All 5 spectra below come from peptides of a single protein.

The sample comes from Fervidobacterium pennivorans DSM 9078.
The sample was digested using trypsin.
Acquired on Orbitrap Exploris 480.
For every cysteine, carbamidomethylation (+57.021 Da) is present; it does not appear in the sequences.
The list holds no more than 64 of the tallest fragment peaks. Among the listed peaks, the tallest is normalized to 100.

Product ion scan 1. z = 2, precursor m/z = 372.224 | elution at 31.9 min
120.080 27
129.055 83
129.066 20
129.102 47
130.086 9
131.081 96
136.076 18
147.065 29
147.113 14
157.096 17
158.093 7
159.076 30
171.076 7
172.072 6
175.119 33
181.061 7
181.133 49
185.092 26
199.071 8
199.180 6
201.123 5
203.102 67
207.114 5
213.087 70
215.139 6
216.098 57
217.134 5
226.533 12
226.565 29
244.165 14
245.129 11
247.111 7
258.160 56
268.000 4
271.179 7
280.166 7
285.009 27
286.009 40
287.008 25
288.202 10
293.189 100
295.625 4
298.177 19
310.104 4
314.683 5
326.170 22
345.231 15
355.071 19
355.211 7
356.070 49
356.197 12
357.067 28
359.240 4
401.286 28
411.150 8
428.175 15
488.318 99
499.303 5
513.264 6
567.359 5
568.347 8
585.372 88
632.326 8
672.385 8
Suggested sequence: SAPSLLR (98%)
What each peak is:
120.080 27 none
129.055 83 none
129.066 20 none
129.102 47 none
130.086 9 none
131.081 96 a2
136.076 18 none
147.065 29 none
147.113 14 none
157.096 17 none
158.093 7 y1-NH3
159.076 30 b2
171.076 7 none
172.072 6 none
175.119 33 y1
181.061 7 none
181.133 49 none
185.092 26 none
199.071 8 none
199.180 6 none
201.123 5 none
203.102 67 none
207.114 5 none
213.087 70 none
215.139 6 none
216.098 57 none
217.134 5 none
226.533 12 none
226.565 29 none
244.165 14 none
245.129 11 none
247.111 7 none
258.160 56 none
268.000 4 none
271.179 7 y2-NH3
280.166 7 internal-PSL-H2O
285.009 27 none
286.009 40 none
287.008 25 none
288.202 10 y2
293.189 100 y5^2
295.625 4 none
298.177 19 internal-PSL
310.104 4 none
314.683 5 none
326.170 22 none
345.231 15 none
355.071 19 none
355.211 7 none
356.070 49 none
356.197 12 none
357.067 28 none
359.240 4 none
401.286 28 y3
411.150 8 none
428.175 15 none
488.318 99 y4
499.303 5 none
513.264 6 none
567.359 5 y5-H2O
568.347 8 y5-NH3
585.372 88 y5
632.326 8 none
672.385 8 none

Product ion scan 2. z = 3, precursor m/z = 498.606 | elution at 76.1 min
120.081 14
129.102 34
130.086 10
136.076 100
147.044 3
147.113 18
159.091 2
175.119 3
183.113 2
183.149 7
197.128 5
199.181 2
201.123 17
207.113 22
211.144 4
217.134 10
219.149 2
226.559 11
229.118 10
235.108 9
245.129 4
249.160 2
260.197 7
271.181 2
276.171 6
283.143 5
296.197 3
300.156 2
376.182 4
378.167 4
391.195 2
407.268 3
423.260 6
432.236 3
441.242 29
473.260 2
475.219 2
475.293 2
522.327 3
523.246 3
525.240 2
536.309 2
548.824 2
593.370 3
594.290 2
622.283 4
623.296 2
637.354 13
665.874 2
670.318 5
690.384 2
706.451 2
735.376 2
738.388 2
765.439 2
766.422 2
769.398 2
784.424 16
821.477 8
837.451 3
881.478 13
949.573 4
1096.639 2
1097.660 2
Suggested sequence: YAYFKDLAVYIK (99%)
What each peak is:
120.081 14 F immonium
129.102 34 y1-H2O
130.086 10 y1-NH3
136.076 100 Y immonium
147.044 3 none
147.113 18 y1
159.091 2 none
175.119 3 none
183.113 2 none
183.149 7 none
197.128 5 none
199.181 2 none
201.123 17 internal-DL-CO
207.113 22 a2
211.144 4 none
217.134 10 none
219.149 2 none
226.559 11 none
229.118 10 internal-DL
235.108 9 b2
245.129 4 none
249.160 2 none
260.197 7 y2
271.181 2 none
276.171 6 internal-FK
283.143 5 none
296.197 3 none
300.156 2 internal-DLA
376.182 4 none
378.167 4 none
391.195 2 internal-FKD
407.268 3 none
423.260 6 y3
432.236 3 none
441.242 29 none
473.260 2 none
475.219 2 none
475.293 2 y8^2
522.327 3 y4
523.246 3 none
525.240 2 none
536.309 2 none
548.824 2 y9^2
593.370 3 y5
594.290 2 none
622.283 4 none
623.296 2 none
637.354 13 none
665.874 2 y11^2
670.318 5 none
690.384 2 none
706.451 2 y6
735.376 2 none
738.388 2 none
765.439 2 none
766.422 2 none
769.398 2 none
784.424 16 none
821.477 8 y7
837.451 3 none
881.478 13 none
949.573 4 y8
1096.639 2 y9
1097.660 2 none
Looks chimeric with: IPFTEFIK, charge 2, m/z 497.78; its peaks: 211.144 b2; 407.268 y3; 536.309 y4; 637.354 y5; 735.376 b6; 784.424 y6; 881.478 y7

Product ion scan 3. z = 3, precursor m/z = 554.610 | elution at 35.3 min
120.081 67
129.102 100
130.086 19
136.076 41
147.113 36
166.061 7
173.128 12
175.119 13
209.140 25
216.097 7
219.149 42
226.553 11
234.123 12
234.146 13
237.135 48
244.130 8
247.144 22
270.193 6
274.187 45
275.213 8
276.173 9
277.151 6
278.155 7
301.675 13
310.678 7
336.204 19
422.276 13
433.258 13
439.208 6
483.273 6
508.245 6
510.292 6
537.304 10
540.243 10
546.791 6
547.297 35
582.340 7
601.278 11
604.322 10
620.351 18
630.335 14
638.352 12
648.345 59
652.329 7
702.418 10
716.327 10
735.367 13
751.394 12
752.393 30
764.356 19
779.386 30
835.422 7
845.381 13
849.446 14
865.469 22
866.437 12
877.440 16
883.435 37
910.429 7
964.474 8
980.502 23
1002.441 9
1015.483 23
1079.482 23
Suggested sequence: RLYNTMMNTDFKK (99%)
What each peak is:
120.081 67 F immonium
129.102 100 y1-H2O
130.086 19 y1-NH3
136.076 41 Y immonium
147.113 36 y1
166.061 7 none
173.128 12 none
175.119 13 none
209.140 25 none
216.097 7 none
219.149 42 none
226.553 11 none
234.123 12 none
234.146 13 none
237.135 48 none
244.130 8 none
247.144 22 none
270.193 6 b2
274.187 45 none
275.213 8 none
276.173 9 none
277.151 6 none
278.155 7 none
301.675 13 none
310.678 7 none
336.204 19 none
422.276 13 y3
433.258 13 b3
439.208 6 none
483.273 6 none
508.245 6 none
510.292 6 none
537.304 10 y4
540.243 10 none
546.791 6 none
547.297 35 b4
582.340 7 none
601.278 11 none
604.322 10 none
620.351 18 a5
630.335 14 b5-H2O
638.352 12 y5
648.345 59 b5
652.329 7 none
702.418 10 none
716.327 10 none
735.367 13 y6-NH3
751.394 12 a6
752.393 30 y6
764.356 19 none
779.386 30 b6
835.422 7 none
845.381 13 none
849.446 14 none
865.469 22 none
866.437 12 none
877.440 16 none
883.435 37 y7
910.429 7 b7
964.474 8 none
980.502 23 none
1002.441 9 none
1015.483 23 none
1079.482 23 none
Looks chimeric with: FVVHVPEHYTSM[Oxidation]AK, charge 3, m/z 554.28; its peaks: 247.144 b2; 483.273 b4; 582.340 b5; 716.327 y6; 1079.482 y9

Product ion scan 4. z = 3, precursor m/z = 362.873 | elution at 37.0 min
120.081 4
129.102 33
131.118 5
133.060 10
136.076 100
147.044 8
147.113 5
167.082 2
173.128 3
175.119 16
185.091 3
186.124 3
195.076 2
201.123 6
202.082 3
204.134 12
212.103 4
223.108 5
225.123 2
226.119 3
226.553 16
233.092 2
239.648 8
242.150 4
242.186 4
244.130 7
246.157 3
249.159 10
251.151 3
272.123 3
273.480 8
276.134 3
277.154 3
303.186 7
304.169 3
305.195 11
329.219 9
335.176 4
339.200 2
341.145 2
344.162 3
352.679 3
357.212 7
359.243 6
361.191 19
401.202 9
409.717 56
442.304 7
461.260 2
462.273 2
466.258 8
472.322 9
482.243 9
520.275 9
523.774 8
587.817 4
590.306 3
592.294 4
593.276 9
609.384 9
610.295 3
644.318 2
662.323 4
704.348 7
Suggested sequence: YNSLHLIAR (99%)
What each peak is:
120.081 4 none
129.102 33 none
131.118 5 none
133.060 10 none
136.076 100 Y immonium
147.044 8 none
147.113 5 none
167.082 2 none
173.128 3 none
175.119 16 y1
185.091 3 none
186.124 3 none
195.076 2 none
201.123 6 none
202.082 3 none
204.134 12 none
212.103 4 none
223.108 5 none
225.123 2 none
226.119 3 none
226.553 16 none
233.092 2 none
239.648 8 none
242.150 4 none
242.186 4 none
244.130 7 none
246.157 3 y2
249.159 10 none
251.151 3 none
272.123 3 none
273.480 8 none
276.134 3 none
277.154 3 none
303.186 7 none
304.169 3 none
305.195 11 y5^2
329.219 9 none
335.176 4 none
339.200 2 none
341.145 2 none
344.162 3 none
352.679 3 none
357.212 7 none
359.243 6 y3
361.191 19 none
401.202 9 none
409.717 56 none
442.304 7 none
461.260 2 none
462.273 2 y8^2
466.258 8 none
472.322 9 y4
482.243 9 none
520.275 9 none
523.774 8 none
587.817 4 none
590.306 3 none
592.294 4 none
593.276 9 none
609.384 9 y5
610.295 3 none
644.318 2 none
662.323 4 none
704.348 7 none

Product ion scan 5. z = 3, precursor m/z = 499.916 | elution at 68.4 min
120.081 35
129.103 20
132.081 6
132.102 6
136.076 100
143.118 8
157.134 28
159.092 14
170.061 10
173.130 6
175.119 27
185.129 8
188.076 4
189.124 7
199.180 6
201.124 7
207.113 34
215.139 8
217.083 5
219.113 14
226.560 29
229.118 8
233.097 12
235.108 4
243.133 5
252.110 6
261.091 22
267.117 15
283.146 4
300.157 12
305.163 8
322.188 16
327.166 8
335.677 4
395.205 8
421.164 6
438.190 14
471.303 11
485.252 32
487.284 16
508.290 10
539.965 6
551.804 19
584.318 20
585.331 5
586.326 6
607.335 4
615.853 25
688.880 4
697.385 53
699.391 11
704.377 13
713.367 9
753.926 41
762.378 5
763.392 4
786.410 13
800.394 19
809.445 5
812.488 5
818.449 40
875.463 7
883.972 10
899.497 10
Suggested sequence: WNHFISEVYFR (99%)
What each peak is:
120.081 35 F immonium
129.103 20 none
132.081 6 none
132.102 6 none
136.076 100 Y immonium
143.118 8 none
157.134 28 none
159.092 14 W immonium
170.061 10 none
173.130 6 none
175.119 27 y1
185.129 8 none
188.076 4 none
189.124 7 none
199.180 6 none
201.124 7 none
207.113 34 none
215.139 8 none
217.083 5 none
219.113 14 none
226.560 29 none
229.118 8 none
233.097 12 none
235.108 4 none
243.133 5 y3^2
252.110 6 none
261.091 22 none
267.117 15 none
283.146 4 none
300.157 12 none
305.163 8 y2-NH3
322.188 16 y2
327.166 8 none
335.677 4 none
395.205 8 none
421.164 6 b3-NH3
438.190 14 b3
471.303 11 none
485.252 32 y3
487.284 16 none
508.290 10 none
539.965 6 none
551.804 19 none
584.318 20 y4
585.331 5 none
586.326 6 none
607.335 4 none
615.853 25 none
688.880 4 none
697.385 53 none
699.391 11 none
704.377 13 none
713.367 9 y5
753.926 41 none
762.378 5 none
763.392 4 none
786.410 13 none
800.394 19 y6
809.445 5 none
812.488 5 none
818.449 40 none
875.463 7 none
883.972 10 none
899.497 10 none
Looks chimeric with: VTERFELIIYGR, charge 3, m/z 499.28; its peaks: 201.124 b2; 395.205 y3; 508.290 y4; 762.378 b6; 875.463 b7

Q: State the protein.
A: Lipid A core-O-antigen ligase-like enyme (Ferpe_0250, H9UA53).

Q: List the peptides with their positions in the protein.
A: SAPSLLR (263-269), WNHFISEVYFR (496-506), YAYFKDLAVYIK (677-688), YNSLHLIAR (732-740), RLYNTMMNTDFKK (940-952).

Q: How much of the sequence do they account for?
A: 52/1090 residues (5%).